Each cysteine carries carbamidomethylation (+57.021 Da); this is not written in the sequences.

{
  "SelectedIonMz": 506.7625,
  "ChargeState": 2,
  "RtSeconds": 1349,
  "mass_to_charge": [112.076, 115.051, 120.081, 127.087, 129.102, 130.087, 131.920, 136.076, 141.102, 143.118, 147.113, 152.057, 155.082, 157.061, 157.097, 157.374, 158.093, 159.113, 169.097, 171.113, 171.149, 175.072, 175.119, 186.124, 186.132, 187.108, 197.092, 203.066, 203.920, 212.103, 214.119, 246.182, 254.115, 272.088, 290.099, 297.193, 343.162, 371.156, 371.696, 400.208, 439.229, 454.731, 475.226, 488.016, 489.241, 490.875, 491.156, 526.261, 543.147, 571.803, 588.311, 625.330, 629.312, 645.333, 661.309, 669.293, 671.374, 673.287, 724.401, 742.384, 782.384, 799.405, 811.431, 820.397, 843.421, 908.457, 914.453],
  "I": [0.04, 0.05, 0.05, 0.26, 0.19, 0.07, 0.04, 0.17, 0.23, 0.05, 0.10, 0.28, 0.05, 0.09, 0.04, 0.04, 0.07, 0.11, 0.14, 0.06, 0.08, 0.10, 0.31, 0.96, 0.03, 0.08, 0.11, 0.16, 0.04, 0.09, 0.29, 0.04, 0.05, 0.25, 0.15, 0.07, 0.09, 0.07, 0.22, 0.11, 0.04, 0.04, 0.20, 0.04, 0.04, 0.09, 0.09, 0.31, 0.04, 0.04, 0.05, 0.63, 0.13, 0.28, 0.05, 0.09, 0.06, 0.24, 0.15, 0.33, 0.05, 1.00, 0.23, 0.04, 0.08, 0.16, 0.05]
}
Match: NVGPGLNADR
Conf.: 99%
Close rivals: n/a
Modifications: none | Formula: C41H69N15O15 | Explained intensity: 48% | Order not fixed by the main ion series: N1-V2, N7-D9
Ion assignments: y1 +R 175.119; y4 +NAD 475.226; y5 +L 588.311; y6 +G 645.333; y7 +P 742.384; y7++ 371.696; y8 +G 799.405; y8++ 400.208; b2 +NV 214.119; y1-NH3 158.093; y8-NH3 782.384; b2-NH3 197.092; b3-NH3 254.115; b9-H2O 820.397; a2 186.124; int GP-CO 127.087; int VG-CO 129.102; int GL-CO 143.118; int GP 155.082; int VG 157.097; int GL 171.113; int GPG 212.103
Probable second peptide in the scan: SDSVVSTYR (2+), giving b2 203.066; b3 290.099; y3 439.229; y4 526.261; y5 625.330; y6 724.401; y7 811.431

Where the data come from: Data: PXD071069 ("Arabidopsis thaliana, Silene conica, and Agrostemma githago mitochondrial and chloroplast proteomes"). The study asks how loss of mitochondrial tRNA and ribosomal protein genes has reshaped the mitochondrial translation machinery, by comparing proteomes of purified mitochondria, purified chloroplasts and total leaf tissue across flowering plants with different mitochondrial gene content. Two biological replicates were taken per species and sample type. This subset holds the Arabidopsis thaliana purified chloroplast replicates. Percoll-gradient chloroplasts from rosette leaves; lysis with PreOmics iST buffer, S-trap trypsin digestion; nanoLC (EASY-nLC 1200, Aurora 25 cm C18, 160 min gradient) on Q Exactive HF, positive ESI, data-dependent top-12 MS/MS; label-free quantification. Experimental condition: organism: Arabidopsis thaliana; strain: Col-0; material: purified chloroplasts from rosette leaves; time: about 9 weeks after sowing; medium: potting mix, short day (10 h light); extract: PreOmics iST lysis, S-trap tryptic digest. The proteins were cleaved with trypsin. The fragmentation method was HCD, and the measurements were made on Q Exactive HF.